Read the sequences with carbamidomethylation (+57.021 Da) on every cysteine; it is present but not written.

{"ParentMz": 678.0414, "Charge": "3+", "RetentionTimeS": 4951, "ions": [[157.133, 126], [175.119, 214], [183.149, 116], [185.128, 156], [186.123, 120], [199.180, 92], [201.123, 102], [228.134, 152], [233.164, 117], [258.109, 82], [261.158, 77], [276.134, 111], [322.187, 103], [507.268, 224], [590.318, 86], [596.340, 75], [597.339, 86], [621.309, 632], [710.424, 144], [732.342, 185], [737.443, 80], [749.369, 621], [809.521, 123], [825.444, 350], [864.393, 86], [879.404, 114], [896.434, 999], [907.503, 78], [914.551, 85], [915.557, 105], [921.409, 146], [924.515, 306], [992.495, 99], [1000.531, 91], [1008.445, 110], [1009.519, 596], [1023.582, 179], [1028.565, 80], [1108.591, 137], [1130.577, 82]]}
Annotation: 175.119: y1 +R, 322.187: y2 +F, 507.268: y4 +GQ, 621.309: y5 +N, 749.369: y6 +Q, 896.434: y7 +F, 1009.519: y8 +I, 1108.591: y9 +V, 185.128: b2 +AL, 597.339: b6, 710.424: b7 +I, 825.444: b8 +D, 924.515: b9 +V, 1023.582: b10 +V, 732.342: y6-NH3, 879.404: y7-NH3, 992.495: y8-NH3, 157.133: a2, 228.134: int(VQ), 233.164: int(IF-CO), 261.158: int(IF), 276.134: int(FQ)
Candidates:
* ALVQQGIDVVIFQNGQFR, probable, 90%
Elemental formula: C92H146N26O26; Error: +6.0 ppm; Explained intensity: 77%; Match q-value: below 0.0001; Source protein: Arrestin C-terminal-like domain-containing protein (A0A7M7QWR0); Protein positions: 233-250; Species: Nasonia vitripennis; Precursor neutral mass: 2031.102 Da

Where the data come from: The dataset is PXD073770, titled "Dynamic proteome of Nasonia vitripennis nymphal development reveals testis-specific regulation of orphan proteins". Taxonomy: Nasonia vitripennis. The proteins underwent trypsin digestion. Mass spectrometer: Q Exactive HF.